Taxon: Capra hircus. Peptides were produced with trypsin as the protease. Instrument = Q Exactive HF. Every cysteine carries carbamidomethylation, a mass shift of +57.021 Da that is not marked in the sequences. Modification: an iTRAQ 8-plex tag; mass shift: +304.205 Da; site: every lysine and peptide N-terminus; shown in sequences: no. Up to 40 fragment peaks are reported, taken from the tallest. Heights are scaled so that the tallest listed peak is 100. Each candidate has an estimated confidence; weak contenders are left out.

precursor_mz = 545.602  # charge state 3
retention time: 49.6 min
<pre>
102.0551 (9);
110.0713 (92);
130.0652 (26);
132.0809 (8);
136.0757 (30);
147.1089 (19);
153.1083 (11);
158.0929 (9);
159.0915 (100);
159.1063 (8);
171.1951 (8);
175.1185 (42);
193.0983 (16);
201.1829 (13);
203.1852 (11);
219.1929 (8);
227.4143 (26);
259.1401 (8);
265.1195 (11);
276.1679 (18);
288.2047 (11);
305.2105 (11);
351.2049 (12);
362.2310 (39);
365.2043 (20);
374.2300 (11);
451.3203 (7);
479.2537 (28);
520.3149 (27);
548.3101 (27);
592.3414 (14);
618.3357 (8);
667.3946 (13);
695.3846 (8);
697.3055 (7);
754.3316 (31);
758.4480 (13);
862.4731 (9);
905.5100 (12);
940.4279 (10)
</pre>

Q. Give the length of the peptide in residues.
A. 10 residues.

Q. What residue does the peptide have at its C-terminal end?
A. Arginine, i.e. R.

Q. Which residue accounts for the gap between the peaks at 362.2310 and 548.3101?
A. Observed 186.0791, residue mass 186.0793, matched to tryptophan (W).

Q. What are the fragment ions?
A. 175.1185 y1 +R; 276.1679 y2 +T; 697.3055 y5 +YEE; 754.3316 y6 +G; 940.4279 y7 +W; 362.2310 b1 +G; 548.3101 b2 +W; 695.3846 b3 +F; 158.0929 y1-NH3; 259.1401 y2-NH3; 520.3149 a2; 667.3946 a3; 102.0551 imm(E); 136.0757 imm(Y); 159.0915 imm(W); 305.2105 intact tag

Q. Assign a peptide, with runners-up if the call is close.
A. GWFWGYEETR [0.99]

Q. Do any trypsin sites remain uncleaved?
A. Zero missed sites.

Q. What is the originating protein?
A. GDP-fucose protein O-fucosyltransferase 2 (POFUT2, A0A452DLV8), residues 177 to 186.